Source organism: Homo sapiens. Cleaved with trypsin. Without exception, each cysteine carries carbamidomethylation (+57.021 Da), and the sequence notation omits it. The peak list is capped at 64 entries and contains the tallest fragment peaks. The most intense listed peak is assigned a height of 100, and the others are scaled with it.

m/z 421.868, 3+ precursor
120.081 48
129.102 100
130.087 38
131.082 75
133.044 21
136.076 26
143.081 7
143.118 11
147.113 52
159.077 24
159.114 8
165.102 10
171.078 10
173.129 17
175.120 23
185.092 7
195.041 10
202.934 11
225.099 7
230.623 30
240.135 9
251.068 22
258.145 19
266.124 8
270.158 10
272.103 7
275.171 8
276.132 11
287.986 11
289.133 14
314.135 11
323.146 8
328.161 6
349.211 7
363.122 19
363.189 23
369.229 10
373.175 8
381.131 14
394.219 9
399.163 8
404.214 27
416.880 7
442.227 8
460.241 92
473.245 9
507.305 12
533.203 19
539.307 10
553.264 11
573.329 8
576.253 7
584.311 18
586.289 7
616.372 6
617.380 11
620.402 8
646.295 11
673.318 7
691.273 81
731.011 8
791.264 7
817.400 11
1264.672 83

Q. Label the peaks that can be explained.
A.
m/z 129.102: y1-H2O
m/z 130.087: y1-NH3
m/z 131.082: a2
m/z 133.044: Imm-C(cam)
m/z 147.113: y1
m/z 159.077: b2
m/z 230.623: y4^2
m/z 258.145: y2-H2O
m/z 314.135: int. PSE
m/z 363.189: y3
m/z 373.175: int. KED
m/z 442.227: y4-H2O
m/z 460.241: y4
m/z 473.245: y8^2
m/z 533.203: int. CKED
m/z 553.264: y9^2
m/z 573.329: y5
m/z 576.253: b5
m/z 691.273: b6
m/z 817.400: y7

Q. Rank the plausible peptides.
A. SACKEDIPSEK (confidence 0.99)

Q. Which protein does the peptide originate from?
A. Astrocytic phosphoprotein PEA-15 (PEA15, Q15121), residues 25 to 35.

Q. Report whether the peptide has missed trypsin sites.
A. Yes: after K4 (1 in all).